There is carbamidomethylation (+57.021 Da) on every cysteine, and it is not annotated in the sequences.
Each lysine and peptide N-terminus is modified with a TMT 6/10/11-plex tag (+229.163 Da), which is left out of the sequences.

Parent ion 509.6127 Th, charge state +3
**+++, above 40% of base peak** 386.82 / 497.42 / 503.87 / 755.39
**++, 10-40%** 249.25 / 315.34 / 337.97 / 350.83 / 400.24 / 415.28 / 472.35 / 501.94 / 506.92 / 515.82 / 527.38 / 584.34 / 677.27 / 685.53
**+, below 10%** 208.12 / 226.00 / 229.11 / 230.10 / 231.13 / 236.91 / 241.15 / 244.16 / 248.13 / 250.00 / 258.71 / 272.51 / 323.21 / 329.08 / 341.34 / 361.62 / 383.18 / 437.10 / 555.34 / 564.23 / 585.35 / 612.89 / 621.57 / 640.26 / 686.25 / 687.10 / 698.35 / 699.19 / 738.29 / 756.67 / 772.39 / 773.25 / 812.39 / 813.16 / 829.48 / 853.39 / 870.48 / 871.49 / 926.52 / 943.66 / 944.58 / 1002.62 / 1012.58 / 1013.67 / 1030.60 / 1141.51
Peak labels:
y3 +PQR	400.24
y4 +P	497.42
y4(2+)	249.25
y5 +S	584.34
y6 +N	698.35
y7 +G	755.39
y8 +D	870.48
y11 +GTL	1141.51
b5	772.39
b5(2+)	386.82
b6 +G	829.48
b7 +N	943.66
b7(2+)	472.35
b8 +S	1030.60
b8(2+)	515.82
b9(2+) +P	564.23
b10(2+) +P	612.89
b11(2+) +Q	677.27
y3-NH3	383.18
y8-NH3	853.39
b3-NH3	527.38
b7-NH3	926.52
b8-H2O	1012.58
b8-H2O(2+)	506.92
a2 or b6(2+)	415.28
parent-H2O(3+)	503.87
y5+i	585.35
y6+i	699.19
b5+i	773.25
y8+i	871.49
b7+i	944.58
Possible peptides:
1. RGTLDGNSPPQR, probability 0.99
PTMs: only the fixed ones
Formula: C60[13C]4H108N21[15N]O21
Intensity explained: 71%
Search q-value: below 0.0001
Species: Mus musculus
Precursor neutral mass: 1525.816 Da
Residues the ladder does not order: G2-L4

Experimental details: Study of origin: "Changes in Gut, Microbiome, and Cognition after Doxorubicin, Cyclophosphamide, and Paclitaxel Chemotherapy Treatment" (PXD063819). Species of origin: Mus musculus. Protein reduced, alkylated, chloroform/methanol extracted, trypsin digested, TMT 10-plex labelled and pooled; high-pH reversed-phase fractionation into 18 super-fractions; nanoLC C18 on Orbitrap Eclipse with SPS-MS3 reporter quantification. Digest: trypsin. Instrument: Orbitrap Eclipse. Fragment m/z values are accurate only to about 0.5.